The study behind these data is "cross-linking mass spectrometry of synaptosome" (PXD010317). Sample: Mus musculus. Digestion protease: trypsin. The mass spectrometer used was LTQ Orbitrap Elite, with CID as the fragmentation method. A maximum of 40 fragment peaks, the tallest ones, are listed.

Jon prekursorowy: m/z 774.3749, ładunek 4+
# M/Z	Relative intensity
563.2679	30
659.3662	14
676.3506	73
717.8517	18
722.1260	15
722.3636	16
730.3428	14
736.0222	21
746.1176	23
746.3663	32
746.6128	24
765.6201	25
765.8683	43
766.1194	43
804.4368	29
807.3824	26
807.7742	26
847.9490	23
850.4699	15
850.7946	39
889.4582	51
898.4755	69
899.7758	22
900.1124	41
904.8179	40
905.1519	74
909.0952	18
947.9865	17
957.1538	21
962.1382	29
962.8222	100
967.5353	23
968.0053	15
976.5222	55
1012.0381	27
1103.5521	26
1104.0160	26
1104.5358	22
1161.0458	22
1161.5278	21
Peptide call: NPWDTFKPPSEYQHYTTINVLDTEAK 60%
Peak labels:
mz,ion
676.35,y6
889.46,y8
900.11,y23 3+ 13C
563.27,y5
1103.55,y19 2+
899.78,y23 3+
736.02,b18 3+